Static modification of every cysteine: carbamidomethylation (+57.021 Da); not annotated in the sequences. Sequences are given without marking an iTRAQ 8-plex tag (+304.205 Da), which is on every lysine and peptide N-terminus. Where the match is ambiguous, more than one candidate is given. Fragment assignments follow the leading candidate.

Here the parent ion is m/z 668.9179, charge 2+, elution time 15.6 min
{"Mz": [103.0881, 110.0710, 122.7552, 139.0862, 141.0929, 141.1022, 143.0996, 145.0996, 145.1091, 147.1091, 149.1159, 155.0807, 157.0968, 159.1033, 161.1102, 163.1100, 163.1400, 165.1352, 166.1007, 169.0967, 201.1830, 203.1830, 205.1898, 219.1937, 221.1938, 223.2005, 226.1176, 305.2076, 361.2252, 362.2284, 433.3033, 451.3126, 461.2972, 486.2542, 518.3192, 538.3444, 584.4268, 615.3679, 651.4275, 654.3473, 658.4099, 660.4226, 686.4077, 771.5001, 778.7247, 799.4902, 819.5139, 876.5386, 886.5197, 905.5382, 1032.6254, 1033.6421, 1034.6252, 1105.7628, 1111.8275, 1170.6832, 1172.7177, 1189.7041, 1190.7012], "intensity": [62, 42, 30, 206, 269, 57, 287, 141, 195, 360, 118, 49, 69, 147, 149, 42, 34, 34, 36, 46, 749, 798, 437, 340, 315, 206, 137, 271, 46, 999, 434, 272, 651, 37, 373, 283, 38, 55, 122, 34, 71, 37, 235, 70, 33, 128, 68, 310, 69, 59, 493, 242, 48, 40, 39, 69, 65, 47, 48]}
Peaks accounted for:
451.3126,y1+
538.3444,y2+
651.4275,y3+
819.5139,y5+
876.5386,y6+
362.2284,b1+
461.2972,b2+
518.3192,b3+
615.3679,b4+
686.4077,b5+
799.4902,b6+
886.5197,b7+
433.3033,a2+
658.4099,a5+
226.1176,int. GPA
305.2076,whole tag
What it could be: {"GVGPALSK": "probable, 90%"}
Modifications: only the fixed ones
Mass error: -9.2 ppm
Backbone bonds with an ion: 7 of 7
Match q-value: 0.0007
Observed mass: 1335.821 Da

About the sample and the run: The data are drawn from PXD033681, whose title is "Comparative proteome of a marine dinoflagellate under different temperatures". Species sampled: Prorocentrum donghaiense. Recorded for this sample: material: cells; medium: K medium in filtered seawater (30 psu); itraq mix: 19, 22, 25 and 28 °C, two biological replicates each. Digestion: trypsin. Instrument: Q Exactive, HCD.